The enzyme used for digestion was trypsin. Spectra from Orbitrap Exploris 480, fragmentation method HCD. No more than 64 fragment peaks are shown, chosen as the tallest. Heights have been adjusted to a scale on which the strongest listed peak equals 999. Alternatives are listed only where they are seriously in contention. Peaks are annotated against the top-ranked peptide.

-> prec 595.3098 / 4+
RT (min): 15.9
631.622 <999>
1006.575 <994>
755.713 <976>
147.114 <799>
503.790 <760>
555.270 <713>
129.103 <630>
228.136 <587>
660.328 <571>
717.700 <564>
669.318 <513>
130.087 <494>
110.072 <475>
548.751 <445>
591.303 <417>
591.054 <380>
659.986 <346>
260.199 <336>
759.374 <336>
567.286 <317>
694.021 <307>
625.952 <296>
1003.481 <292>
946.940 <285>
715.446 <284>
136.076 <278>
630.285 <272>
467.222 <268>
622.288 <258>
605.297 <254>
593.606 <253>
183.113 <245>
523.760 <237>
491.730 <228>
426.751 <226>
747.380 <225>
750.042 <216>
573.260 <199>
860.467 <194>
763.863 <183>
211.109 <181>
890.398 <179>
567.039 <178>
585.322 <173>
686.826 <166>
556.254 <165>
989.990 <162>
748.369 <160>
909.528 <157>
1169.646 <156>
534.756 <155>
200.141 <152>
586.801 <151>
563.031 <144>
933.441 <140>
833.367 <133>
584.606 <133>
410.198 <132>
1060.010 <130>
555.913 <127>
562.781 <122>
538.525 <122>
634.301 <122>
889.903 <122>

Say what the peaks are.
y1 147.11
y2 260.20
y6 715.45
y7^2 426.75
y8 909.53
y9 1006.58
y9^2 503.79
y10 1169.65
y10^2 585.32
y16^2 989.99
y16^3 660.33
y17^3 694.02
y18^3 717.70
y18^4 538.53
y19^3 755.71
y19^4 567.04
b2 228.14
b9^2 523.76
b10^2 605.30
b11^2 686.83
b13^2 763.86
b14^3 555.27
b15^2 889.90
b15^3 593.61
b16^2 946.94
b16^3 631.62
b17^2 1003.48
b17^3 669.32
b18^2 1060.01
y1-H2O 129.10
y1-NH3 130.09
b2-NH3 211.11
b6-H2O 634.30
a2 200.14
parent-NH3^4 591.05
Imm-H 110.07
Imm-Y 136.08
y19^4 iso1 567.29
parent-NH3^4 iso1 591.30
b15^2 iso1 890.40

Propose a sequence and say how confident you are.
1) INATHDRTHYYPGHDNLLIK - confident, 99%